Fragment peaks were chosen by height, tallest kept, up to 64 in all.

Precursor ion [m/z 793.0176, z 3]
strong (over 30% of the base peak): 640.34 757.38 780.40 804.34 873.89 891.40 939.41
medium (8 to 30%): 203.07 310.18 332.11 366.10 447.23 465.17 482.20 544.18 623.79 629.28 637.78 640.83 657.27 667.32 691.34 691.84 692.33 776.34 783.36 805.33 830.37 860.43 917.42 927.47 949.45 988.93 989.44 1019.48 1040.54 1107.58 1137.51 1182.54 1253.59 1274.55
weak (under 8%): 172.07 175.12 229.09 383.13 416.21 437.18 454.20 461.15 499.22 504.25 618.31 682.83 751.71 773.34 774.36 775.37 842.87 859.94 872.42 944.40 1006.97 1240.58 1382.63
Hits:
1) GNNNVMSNYEAYKPSTGAMGDR via the M+1 peak 90%
Modified residues: none
Matched intensity: 33%
Cleavages seen: 12 of 21
From protein: ATP-dependent RNA helicase DDX42 (DDX42, Q86XP3)
Residues: 674-695
Peak annotations:
m/z 891.40: y9
m/z 939.41: y17²⁺
m/z 873.89: y16²⁺
m/z 776.34: y8-H2O
m/z 1019.48: y10
m/z 989.44: y18²⁺ 13C
m/z 1253.59: y12
m/z 1182.54: y11
m/z 482.20: b5-NH3
m/z 988.93: y18²⁺
m/z 830.37: y15²⁺
m/z 175.12: y1
m/z 682.83: y13-H2O²⁺
m/z 1382.63: y13
m/z 383.13: b4-NH3
m/z 773.34: y14²⁺
m/z 499.22: b5
m/z 172.07: b2

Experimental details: Sample source (organism): Homo sapiens. The sample: run type: fraction series; strain: Hep3B; material: cells; health: hepatocellular carcinoma; method: Q Exactive, data-dependent LC-MS/MS; fraction: fraction 2. Fragmentation was carried out by HCD.